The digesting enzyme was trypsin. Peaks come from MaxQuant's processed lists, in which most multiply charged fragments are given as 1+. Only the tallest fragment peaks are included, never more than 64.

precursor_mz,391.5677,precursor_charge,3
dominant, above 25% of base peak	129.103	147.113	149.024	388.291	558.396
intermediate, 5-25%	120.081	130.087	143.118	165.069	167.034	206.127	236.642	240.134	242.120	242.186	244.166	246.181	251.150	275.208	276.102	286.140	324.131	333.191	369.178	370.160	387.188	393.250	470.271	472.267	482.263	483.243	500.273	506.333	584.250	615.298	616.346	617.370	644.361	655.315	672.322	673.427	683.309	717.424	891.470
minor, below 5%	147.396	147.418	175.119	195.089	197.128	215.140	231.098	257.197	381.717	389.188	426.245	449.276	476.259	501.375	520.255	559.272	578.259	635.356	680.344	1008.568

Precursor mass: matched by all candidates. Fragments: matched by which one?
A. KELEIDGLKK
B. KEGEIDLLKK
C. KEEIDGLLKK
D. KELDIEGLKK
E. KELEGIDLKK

Option C: KEEIDGLLKK.

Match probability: 99%
Matched peaks:
  129.10 y1-H2O
  130.09 y1-NH3
  147.11 y1
  240.13 b2-H2O
  257.20 y2-H2O
  275.21 y2
  286.14 IDG internal
  369.18 b3-H2O
  370.16 b3-NH3
  387.19 b3
  388.29 y3
  449.28 y8-H2O 2+
  482.26 b4-H2O
  483.24 b4-NH3
  500.27 b4
  501.38 y4
  558.40 y5
  615.30 b5
  672.32 b6
  673.43 y6
  1008.57 b9-H2O